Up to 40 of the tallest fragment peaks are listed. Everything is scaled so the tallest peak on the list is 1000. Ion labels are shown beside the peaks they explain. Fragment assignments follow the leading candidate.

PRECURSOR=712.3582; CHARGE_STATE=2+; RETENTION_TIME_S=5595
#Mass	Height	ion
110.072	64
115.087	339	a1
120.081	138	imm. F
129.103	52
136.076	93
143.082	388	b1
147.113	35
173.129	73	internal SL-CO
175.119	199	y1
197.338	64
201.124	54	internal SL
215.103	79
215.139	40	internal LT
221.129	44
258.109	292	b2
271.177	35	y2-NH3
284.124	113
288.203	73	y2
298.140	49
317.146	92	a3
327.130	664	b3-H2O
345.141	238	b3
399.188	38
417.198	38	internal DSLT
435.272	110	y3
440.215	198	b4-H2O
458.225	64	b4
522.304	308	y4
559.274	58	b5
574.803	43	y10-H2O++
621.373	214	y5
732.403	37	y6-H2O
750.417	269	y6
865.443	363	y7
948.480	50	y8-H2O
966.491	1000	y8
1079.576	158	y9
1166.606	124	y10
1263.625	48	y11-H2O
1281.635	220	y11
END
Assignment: (carb)-VDSLTDEVSFLR, confident
Modifications: carbamylation on the N-terminus | Chemical formula: C61H98N16O23 | Cleavages seen: 11 of 11 | Organism: Homo sapiens | Order not shown by the fragments: none

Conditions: The sample material stems from Homo sapiens. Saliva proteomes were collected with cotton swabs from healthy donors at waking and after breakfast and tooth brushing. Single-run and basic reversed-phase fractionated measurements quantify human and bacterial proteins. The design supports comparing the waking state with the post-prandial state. Conditions of this sample: material: saliva; clinical group: healthy; fraction: 1. The protease used was trypsin. Fragmentation was done with HCD.